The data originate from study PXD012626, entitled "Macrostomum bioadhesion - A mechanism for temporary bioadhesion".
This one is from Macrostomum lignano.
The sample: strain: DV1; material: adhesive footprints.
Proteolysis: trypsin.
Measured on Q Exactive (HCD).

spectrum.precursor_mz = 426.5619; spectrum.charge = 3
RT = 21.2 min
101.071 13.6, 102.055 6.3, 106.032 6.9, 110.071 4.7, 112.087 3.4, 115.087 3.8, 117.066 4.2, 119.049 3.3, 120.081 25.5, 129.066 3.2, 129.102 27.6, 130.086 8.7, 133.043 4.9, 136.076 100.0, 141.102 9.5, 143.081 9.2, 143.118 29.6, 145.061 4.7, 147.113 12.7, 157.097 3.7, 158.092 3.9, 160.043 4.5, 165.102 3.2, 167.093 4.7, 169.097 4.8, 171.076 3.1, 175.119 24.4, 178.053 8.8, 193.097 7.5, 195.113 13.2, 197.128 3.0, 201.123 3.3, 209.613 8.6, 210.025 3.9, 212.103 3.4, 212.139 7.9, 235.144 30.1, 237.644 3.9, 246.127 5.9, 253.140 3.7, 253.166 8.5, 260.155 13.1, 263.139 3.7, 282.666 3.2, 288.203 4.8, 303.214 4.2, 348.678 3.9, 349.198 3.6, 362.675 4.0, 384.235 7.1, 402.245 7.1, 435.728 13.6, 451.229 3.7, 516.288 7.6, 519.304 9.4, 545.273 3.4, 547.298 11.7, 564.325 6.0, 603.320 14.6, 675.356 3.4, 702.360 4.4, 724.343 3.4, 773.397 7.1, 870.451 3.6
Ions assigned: 101.07 (imm(Q)), 112.09 (imm(R-NH3)), 136.08 (imm(Y)), 143.12 (a1), 158.09 (y1-NH3), 175.12 (y1), 288.20 (y2), 384.24 (b3), 402.25 (y3), 516.29 (y4), 519.30 (a4), 547.30 (b4), 603.32 (y5), 675.36 (b5)
Possible identities:
1. (cam)-LRGYQSNNLR, 55%
Observed mass: 1276.664 Da